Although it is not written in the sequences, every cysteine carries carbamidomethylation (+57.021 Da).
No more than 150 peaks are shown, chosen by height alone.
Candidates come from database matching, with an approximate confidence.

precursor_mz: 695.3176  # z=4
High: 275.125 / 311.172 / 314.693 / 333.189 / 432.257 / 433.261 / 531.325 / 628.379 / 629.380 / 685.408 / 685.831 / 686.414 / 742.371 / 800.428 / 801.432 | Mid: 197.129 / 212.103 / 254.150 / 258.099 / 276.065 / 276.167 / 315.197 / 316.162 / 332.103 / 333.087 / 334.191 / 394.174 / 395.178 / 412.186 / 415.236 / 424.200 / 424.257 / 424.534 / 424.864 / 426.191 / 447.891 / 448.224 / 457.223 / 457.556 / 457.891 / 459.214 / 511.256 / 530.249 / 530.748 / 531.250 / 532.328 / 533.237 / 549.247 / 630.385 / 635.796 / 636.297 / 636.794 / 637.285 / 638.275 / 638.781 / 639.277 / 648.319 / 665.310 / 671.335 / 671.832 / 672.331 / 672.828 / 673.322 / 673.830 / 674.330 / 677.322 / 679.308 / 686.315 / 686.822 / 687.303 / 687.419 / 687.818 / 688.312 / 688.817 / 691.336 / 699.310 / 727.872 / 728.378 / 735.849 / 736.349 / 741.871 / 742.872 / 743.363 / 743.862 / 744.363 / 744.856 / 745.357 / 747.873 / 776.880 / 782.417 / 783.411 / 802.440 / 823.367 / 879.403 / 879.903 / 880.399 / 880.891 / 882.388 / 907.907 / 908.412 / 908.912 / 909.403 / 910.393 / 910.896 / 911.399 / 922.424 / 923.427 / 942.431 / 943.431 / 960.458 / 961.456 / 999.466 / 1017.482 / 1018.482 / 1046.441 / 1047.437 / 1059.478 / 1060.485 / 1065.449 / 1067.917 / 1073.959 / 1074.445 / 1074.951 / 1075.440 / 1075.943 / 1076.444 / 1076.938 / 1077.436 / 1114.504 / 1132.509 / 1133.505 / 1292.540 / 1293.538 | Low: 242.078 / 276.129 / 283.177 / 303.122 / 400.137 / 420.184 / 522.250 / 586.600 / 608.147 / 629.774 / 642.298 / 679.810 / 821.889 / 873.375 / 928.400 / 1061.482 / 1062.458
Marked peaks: none
Peptide: none found

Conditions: Source organism: Homo sapiens. Sample details: material: cell line lysate, R-catcher-enriched proteins; treatment: R-catcher pull-down (N-terminal arginylation binder); extract: whole-protein tryptic digest, high-pH RPLC fractionated; fraction: high-pH fraction 10. The digest was prepared with trypsin. Acquisition: HCD on Q Exactive.